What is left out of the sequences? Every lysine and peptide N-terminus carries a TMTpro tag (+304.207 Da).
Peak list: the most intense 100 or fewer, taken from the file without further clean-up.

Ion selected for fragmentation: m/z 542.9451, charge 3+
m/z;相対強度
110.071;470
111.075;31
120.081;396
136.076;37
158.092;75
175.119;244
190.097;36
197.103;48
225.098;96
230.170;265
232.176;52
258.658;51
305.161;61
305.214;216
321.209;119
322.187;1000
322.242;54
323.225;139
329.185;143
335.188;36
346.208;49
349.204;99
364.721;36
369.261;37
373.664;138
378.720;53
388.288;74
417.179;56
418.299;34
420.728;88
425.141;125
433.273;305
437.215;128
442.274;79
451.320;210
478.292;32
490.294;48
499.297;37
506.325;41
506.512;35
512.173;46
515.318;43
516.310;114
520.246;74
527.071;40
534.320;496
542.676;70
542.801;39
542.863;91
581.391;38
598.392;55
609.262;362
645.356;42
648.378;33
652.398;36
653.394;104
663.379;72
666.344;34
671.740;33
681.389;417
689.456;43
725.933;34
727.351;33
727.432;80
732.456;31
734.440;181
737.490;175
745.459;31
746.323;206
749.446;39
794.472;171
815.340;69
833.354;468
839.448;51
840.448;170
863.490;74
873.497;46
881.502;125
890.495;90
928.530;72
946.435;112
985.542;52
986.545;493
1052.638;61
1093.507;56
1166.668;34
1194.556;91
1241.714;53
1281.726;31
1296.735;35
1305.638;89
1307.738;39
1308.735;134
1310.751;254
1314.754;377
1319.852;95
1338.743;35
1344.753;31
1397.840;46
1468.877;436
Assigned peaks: 175.119: y(1) +R, 322.187: y(2) +F, 437.215: y(3) +D, 609.262: y(5) +GD, 746.323: y(6) +H, 373.664: y(6)^2+, 833.354: y(7) +S, 417.179: y(7)^2+, 946.435: y(8) +L, 1093.507: y(9) +F, 1194.556: y(10) +T, 433.273: b(1) +Q, 534.320: b(2) +T, 681.389: b(3) +F, 794.472: b(4) +L, 881.502: b(5) +S, 1305.638: b(9), 158.092: y(1)-17, 305.161: y(2)-17, 815.340: y(7)-18, 516.310: b(2)-18, 663.379: b(3)-18, 863.490: b(5)-18, 506.325: a(2), 653.394: a(3), 197.103: int(SH-28), 225.098: int(SH), 425.141: int(HGDD), 110.071: immonium H, 120.081: immonium F, 305.214: tag ion, 111.075: immonium H isotope
Assignment: QTFLSHGDDFR
Chance of being right: 99%
Calculated mass: 1625.8123 Da | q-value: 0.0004 | From protein: Protein FAM83H (Fam83h, Q148V8) | Residues: 431-441 | Observed mass: 1625.813 Da | Stretches of unproven order: G7-D8

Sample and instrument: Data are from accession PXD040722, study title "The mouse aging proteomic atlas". The sample was taken from Mus musculus. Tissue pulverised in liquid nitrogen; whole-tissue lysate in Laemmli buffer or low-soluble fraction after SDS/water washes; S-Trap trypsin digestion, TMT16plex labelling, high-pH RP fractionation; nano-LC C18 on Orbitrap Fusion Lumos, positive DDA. Experimental condition: strain: C57BL/6J; genotype: wild type; mixed in run: ages 6, 15, 24 and 30 months. Protein cleavage by trypsin. MS/MS acquired on Orbitrap Fusion Lumos.